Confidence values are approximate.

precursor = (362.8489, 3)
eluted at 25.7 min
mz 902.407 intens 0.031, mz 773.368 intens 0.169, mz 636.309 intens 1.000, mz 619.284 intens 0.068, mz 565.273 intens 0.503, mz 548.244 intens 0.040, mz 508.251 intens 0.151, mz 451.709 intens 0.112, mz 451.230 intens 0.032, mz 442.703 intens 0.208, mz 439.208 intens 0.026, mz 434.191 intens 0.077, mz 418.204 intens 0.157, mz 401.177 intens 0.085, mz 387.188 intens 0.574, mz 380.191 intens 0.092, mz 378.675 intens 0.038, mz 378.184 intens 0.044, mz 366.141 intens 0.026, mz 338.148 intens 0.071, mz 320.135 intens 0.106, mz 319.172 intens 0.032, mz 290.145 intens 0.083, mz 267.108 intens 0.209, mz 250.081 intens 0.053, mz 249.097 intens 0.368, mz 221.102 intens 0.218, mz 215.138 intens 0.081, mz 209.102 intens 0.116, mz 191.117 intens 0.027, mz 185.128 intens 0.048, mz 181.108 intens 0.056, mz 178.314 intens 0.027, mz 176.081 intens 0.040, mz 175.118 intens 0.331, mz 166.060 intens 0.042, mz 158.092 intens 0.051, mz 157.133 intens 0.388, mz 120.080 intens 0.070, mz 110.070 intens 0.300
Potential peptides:
1. ALEHAFQDR [99%]
Mods: none | Elemental formula: C47H71N15O15 | Monoisotopic mass: 1085.5254 Da | Mass error: -0.5 ppm | Bond coverage: 8 of 8 | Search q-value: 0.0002 | Order not shown by the fragments: none
Identified fragments: 175.118 = y1 | 290.145 = y2 | 418.204 = y3 | 565.273 = y4 | 636.309 = y5 | 773.368 = y6 | 387.188 = y6++ | 902.407 = y7 | 451.709 = y7++ | 508.251 = y8++ | 185.128 = b2 | 451.230 = b4 | 158.092 = y1-NH3 | 401.177 = y3-NH3 | 548.244 = y4-NH3 | 619.284 = y5-NH3 | 378.184 = y6-H2O++ | 378.675 = y6-NH3++ | 442.703 = y7-H2O++ | 157.133 = a2 | 181.108 = int. HA-CO | 209.102 = int. HA | 249.097 = int. EH-H2O | 267.108 = int. EH | 320.135 = int. EHA-H2O | 338.148 = int. EHA | 380.191 = int. LEH | 110.070 = immonium H | 120.080 = immonium F

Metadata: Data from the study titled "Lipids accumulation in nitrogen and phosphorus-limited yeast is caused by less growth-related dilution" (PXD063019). The study's record names Yarrowia lipolytica and Rhodotorula toruloides. Sample conditions: strain: IFO0880; material: cells; method: label-free data-dependent acquisition, Orbitrap Fusion Lumos. The protease here was trypsin. Dissociation method: HCD.